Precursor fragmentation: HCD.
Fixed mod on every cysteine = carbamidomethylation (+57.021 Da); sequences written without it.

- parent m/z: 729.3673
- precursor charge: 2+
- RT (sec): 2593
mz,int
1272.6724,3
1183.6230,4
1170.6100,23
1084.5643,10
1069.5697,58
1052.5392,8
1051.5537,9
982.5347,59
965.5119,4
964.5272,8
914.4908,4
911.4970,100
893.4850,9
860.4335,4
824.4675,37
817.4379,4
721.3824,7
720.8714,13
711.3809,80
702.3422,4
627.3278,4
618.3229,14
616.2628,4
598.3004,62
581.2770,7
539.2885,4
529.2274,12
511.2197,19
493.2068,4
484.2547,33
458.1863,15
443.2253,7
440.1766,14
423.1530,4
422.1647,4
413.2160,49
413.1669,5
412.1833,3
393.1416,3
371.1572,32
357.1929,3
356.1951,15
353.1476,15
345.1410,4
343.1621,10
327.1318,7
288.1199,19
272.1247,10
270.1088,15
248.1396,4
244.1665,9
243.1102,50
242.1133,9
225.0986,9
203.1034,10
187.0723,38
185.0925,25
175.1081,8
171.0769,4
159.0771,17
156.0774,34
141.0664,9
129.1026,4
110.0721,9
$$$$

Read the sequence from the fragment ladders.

The precursor has m/z 729.3673 and charge 2+, which gives a neutral mass of 1456.720 Da.

In the y series, reading runs from the C-terminus and begins at water plus a proton (19.018):
y1 156.0774: +137.0596 = H
y2 243.1102: +87.0328 = S
y3 356.1951: +113.0849 = L/I
y4 413.2160: +57.0209 = G
y5 484.2547: +71.0387 = A
y6 598.3004: +114.0457 = N
y7 711.3809: +113.0805 = L/I
y8 824.4675: +113.0866 = L/I
y9 911.4970: +87.0295 = S
y10 982.5347: +71.0377 = A
y11 1069.5697: +87.0350 = S
y12 1170.6100: +101.0403 = T
Going from the last y ion to the whole peptide (MH+): 287.12 = tentatively T + W, order unknown

We read the b series from the N-terminus, starting from a proton (1.007):
b(n) 187.0723: +186.0650 = tentatively W, or A + D, or E + G, order unknown
b(n) 288.1199: +101.0476 = T
b(n) 860.4335: +572.3136 = an unread stretch

Together the steps give [186.0650]TTSASLLNAGLSH, with each open stretch written as its mass. Any L could be I.

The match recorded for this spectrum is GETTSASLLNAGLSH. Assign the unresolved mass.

The gap of 186.0650 is GE, calculated 186.064.
Calculated mass 1456.716 Da; observed 1456.720 Da.

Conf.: 99%
Peak annotations: imm H (110.07) | y1 (156.08) | a2 (159.08) | int(TT-CO) (175.11) | int(TT-H2O) (185.09) | b2 (187.07) | int(TT) (203.10) | y2-H2O (225.10) | y2 (243.11) | b3-H2O (270.11) | b3 (288.12) | y3 (356.20) | b4-H2O (371.16) | y4 (413.22) | b5-H2O (458.19) | y5 (484.25) | b6-H2O (529.23) | y6-NH3 (581.28) | y6 (598.30) | b7-H2O (616.26) | y13-H2O++ (627.33) | y7 (711.38) | y8 (824.47) | b9 (860.43) | y9-H2O (893.49) | y9 (911.50) | y10-H2O (964.53) | y10-NH3 (965.51) | y10 (982.53) | y11-H2O (1051.55) | y11-NH3 (1052.54) | y11 (1069.57) | y12 (1170.61)